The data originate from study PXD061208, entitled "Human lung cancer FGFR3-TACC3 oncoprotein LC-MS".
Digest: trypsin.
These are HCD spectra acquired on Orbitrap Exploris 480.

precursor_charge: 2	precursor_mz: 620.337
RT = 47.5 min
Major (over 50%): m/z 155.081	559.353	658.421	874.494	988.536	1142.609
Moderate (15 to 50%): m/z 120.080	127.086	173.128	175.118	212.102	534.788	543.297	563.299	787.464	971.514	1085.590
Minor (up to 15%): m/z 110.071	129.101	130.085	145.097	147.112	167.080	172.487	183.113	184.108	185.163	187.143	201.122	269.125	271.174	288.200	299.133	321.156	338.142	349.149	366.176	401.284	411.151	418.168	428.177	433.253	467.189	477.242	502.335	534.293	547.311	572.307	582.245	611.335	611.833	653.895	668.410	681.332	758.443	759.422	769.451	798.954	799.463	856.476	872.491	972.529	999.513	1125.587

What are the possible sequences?
PGPNSEVGTILR (0.99)

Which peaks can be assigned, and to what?
127.086 a2+; 155.081 b2+; 175.118 y1+; 184.108 int(PN-CO); 212.102 int(PN); 269.125 int(GPN); 271.174 y2-NH3+; 288.200 y2+; 299.133 int(PNS); 349.149 b4-NH3+; 366.176 b4+; 401.284 y3+; 428.177 int(PNSE); 502.335 y4+; 534.293 y10-H2O++; 534.788 y10-NH3++; 543.297 y10++; 559.353 y5+; 563.299 y11-NH3++; 582.245 b6+; 611.335 p-H2O++; 611.833 p-H2O++ isotope; 658.421 y6+; 769.451 y7-H2O+; 787.464 y7+; 856.476 y8-H2O+; 874.494 y8+; 971.514 y9-NH3+; 988.536 y9+; 1085.590 y10+; 1125.587 y11-NH3+; 1142.609 y11+

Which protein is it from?
Guanine nucleotide-binding protein-like 3-like protein (GNL3L, Q9NVN8), residues 309 to 320.

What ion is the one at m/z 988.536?
The peak at m/z 988.536 is y9+: the last 9 residues (NSEVGTILR), charge 1+.

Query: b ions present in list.
b2, b4 and b6.

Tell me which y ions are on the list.
y1, y2, y3, y4, y5, y6, y7, y8, y9, y10 and y11.